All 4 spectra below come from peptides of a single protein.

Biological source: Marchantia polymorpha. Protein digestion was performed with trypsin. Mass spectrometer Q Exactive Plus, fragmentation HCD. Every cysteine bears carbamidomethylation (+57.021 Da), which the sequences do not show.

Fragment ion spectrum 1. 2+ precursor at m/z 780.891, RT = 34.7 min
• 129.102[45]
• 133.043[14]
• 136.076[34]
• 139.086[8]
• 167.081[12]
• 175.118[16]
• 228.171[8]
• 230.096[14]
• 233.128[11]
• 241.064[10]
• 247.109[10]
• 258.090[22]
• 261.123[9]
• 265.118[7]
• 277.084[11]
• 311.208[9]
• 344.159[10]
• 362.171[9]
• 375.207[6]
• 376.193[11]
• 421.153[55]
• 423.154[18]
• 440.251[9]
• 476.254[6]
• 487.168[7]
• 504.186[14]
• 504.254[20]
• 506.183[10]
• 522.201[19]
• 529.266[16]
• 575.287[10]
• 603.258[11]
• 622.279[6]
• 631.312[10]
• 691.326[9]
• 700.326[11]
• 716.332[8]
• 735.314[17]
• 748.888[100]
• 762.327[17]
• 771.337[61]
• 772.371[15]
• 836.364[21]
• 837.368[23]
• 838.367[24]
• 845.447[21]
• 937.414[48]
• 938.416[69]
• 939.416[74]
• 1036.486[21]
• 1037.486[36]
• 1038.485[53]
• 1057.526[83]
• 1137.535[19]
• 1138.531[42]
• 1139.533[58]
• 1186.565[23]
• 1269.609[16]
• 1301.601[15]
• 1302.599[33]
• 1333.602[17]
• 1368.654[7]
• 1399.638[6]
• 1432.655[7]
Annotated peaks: 175.118 -> y1; 631.312 -> y5; 845.447 -> y7; 1057.526 -> y9; 529.266 -> y9 2+; 1186.565 -> y10; 1333.602 -> y11; 1432.655 -> y12; 228.171 -> b2; 375.207 -> b3; 504.254 -> b4; 716.332 -> b6; 1269.609 -> y11-CH4SO; 311.208 -> b3-CH4SO; 440.251 -> b4-CH4SO; 1368.654 -> b12-H2O; 476.254 -> a4; 748.888 -> p-CH4SO 2+; 772.371 -> p-NH3 2+
Proposed peptide: KVM(+15.99)EPDTINENVR
P(correct): 99%
Apparently also in the isolation window: CPYTVTTCAQSNR, 2+, precursor 779.34. Ions: 258.090 -> b2; 376.193 -> y3; 421.153 -> b3; 522.201 -> b4; 575.287 -> y5; 836.364 -> y7; 937.414 -> y8; 1036.486 -> y9; 1137.535 -> y10

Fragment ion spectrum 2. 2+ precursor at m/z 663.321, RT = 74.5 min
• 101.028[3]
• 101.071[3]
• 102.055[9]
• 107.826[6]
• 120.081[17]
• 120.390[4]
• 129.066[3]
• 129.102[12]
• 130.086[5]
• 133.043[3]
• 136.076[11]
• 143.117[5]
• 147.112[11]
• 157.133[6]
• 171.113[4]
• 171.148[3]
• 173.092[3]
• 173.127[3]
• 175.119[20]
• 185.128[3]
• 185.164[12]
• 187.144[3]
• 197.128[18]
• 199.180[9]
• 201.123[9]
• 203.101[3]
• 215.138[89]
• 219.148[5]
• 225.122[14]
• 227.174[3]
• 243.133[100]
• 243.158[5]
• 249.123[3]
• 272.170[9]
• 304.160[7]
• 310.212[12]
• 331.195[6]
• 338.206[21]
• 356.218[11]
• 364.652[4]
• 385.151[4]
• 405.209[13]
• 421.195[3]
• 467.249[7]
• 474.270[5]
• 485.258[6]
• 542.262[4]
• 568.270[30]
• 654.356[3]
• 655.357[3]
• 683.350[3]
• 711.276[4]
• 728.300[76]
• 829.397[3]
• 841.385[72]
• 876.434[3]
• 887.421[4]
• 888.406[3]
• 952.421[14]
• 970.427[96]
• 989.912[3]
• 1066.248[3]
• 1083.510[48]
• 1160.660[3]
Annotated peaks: 175.119 -> y1; 304.160 -> y2; 405.209 -> y3; 568.270 -> y4; 728.300 -> y5; 364.652 -> y5 2+; 841.385 -> y6; 421.195 -> y6 2+; 970.427 -> y7; 1083.510 -> y8; 542.262 -> y8 2+; 243.133 -> b2; 356.218 -> b3; 485.258 -> b4; 711.276 -> y5-NH3; 952.421 -> y7-H2O; 225.122 -> b2-H2O; 338.206 -> b3-H2O; 467.249 -> b4-H2O; 102.055 -> a1; 215.138 -> a2; 199.180 -> int LI-CO; 227.174 -> int LI; 133.043 -> immonium C(cam); 136.076 -> immonium Y
Proposed peptide: ELIELCYTER
P(correct): 99%

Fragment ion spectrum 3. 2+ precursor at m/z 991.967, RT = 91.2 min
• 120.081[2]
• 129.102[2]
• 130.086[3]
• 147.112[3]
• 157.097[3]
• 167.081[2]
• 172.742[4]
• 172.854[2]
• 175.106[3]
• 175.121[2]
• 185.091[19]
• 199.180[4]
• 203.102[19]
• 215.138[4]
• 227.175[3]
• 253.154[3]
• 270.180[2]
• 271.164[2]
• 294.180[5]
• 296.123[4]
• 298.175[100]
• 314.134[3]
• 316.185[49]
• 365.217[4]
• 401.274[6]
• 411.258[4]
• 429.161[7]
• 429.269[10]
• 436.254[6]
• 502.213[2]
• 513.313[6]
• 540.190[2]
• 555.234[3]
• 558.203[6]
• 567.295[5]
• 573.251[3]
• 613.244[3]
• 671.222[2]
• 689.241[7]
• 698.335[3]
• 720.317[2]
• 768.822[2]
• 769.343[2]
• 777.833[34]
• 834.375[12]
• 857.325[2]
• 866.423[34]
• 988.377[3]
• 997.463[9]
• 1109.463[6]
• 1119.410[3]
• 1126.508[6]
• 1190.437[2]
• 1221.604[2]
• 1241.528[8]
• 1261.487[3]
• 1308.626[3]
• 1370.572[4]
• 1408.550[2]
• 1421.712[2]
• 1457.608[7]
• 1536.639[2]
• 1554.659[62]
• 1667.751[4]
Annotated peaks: 147.112 -> y1; 294.180 -> y2; 365.217 -> y3; 436.254 -> y4; 567.295 -> y5; 698.335 -> y6; 866.423 -> y8; 997.463 -> y9; 1126.508 -> y10; 1241.528 -> y11; 1370.572 -> y12; 1457.608 -> y13; 1554.659 -> y14; 777.833 -> y14 2+; 1667.751 -> y15; 834.375 -> y15 2+; 203.102 -> b2; 316.185 -> b3; 429.269 -> b4; 129.102 -> y1-H2O; 130.086 -> y1-NH3; 1536.639 -> y14-H2O; 768.822 -> y14-H2O 2+; 185.091 -> b2-H2O; 298.175 -> b3-H2O; 411.258 -> b4-H2O; 175.106 -> a2; 401.274 -> a4; 199.180 -> int IL-CO; 215.138 -> int TI; 227.175 -> int IL; 296.123 -> int PSE-H2O; 314.134 -> int PSE; 429.161 -> int PSED; 502.213 -> int PAMMA; 558.203 -> int PSEDE; 573.251 -> int PAMMAA; 689.241 -> int PSEDEM; 120.081 -> immonium F
Proposed peptide: TTILPSEDEMPAMMAAFK
P(correct): 99%

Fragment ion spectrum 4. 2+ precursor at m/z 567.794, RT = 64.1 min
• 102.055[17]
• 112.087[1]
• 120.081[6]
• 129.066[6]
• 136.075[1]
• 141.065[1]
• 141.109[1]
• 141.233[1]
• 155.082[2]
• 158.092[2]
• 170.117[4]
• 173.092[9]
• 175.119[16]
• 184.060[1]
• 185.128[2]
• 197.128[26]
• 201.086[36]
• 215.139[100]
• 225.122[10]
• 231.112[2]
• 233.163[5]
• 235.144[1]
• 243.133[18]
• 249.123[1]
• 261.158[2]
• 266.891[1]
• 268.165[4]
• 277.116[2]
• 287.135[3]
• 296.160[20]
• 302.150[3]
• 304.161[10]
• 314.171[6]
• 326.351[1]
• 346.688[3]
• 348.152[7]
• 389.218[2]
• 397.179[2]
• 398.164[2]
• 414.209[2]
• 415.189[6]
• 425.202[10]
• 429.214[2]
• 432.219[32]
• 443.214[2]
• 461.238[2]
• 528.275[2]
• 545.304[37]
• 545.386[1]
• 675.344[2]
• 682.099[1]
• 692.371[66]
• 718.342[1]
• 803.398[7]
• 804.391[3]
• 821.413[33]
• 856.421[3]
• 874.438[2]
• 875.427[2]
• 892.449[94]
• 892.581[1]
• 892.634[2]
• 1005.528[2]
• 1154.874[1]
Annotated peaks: 175.119 -> y1; 304.161 -> y2; 432.219 -> y3; 545.304 -> y4; 692.371 -> y5; 346.688 -> y5 2+; 821.413 -> y6; 892.449 -> y7; 1005.528 -> y8; 243.133 -> b2; 314.171 -> b3; 443.214 -> b4; 158.092 -> y1-NH3; 287.135 -> y2-NH3; 414.209 -> y3-H2O; 415.189 -> y3-NH3; 528.275 -> y4-NH3; 675.344 -> y5-NH3; 803.398 -> y6-H2O; 804.391 -> y6-NH3; 874.438 -> y7-H2O; 875.427 -> y7-NH3; 225.122 -> b2-H2O; 296.160 -> b3-H2O; 425.202 -> b4-H2O; 102.055 -> a1; 215.139 -> a2; 173.092 -> int AE-CO; 185.128 -> int IA; 201.086 -> int AE; 233.163 -> int FI-CO; 249.123 -> int EF-CO; 261.158 -> int FI; 277.116 -> int EF; 348.152 -> int AEF; 389.218 -> int FIQ; 461.238 -> int IAEF; 112.087 -> immonium R-NH3; 120.081 -> immonium F
Proposed peptide: EIAEFIQER
P(correct): 99%

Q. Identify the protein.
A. Aminotransferase class I/classII large domain-containing protein (AXG93_4689s1670, A0A176WKI5).

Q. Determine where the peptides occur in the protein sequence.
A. KVMEPDTINENVR (5-17), EIAEFIQER (116-124), ELIELCYTER (235-244), TTILPSEDEMPAMMAAFK (446-463).

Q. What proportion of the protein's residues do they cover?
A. 50 of 481 residues; coverage 10%.